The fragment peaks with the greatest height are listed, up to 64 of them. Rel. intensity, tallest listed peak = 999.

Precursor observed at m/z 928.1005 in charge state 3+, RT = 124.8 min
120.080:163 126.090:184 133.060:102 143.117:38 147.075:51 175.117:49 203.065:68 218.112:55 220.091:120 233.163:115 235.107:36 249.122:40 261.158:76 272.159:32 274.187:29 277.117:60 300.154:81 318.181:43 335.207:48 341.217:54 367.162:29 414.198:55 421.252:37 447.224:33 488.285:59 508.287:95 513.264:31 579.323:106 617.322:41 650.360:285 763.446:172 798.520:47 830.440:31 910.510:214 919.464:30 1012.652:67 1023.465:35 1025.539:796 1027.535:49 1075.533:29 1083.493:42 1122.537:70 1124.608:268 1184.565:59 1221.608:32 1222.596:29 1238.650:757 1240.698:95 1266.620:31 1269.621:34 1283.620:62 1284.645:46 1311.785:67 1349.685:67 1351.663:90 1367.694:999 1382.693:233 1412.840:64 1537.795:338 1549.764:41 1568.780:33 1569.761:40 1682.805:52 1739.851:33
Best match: LFADELEGAHTVVWNGPM[Oxidation]GVFEFSN
How sure: almost certain
Formula: C127H180N30O39S; Precursor mass error: +1.9 ppm; Bonds covered: 12 of 24; Peptide ends: one end was not made by the enzyme
Fragment annotation:
- 133.060: y1
- 220.091: y2
- 367.162: y3
- 261.158: b2
- 447.224: b4
- 1083.493: b10
- 1184.565: b11
- 1283.620: b12
- 1382.693: b13
- 1568.780: b14
- 1682.805: b15
- 1739.851: b16
- 203.065: y2-NH3
- 233.163: a2
- 120.080: immonium F

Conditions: The sample is from Staphylococcus aureus. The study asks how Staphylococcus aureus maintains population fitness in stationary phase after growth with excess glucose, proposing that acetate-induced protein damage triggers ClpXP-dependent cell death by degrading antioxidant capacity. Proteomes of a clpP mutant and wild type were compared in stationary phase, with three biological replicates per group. The protease used was trypsin. Spectra were acquired on Orbitrap Fusion Lumos.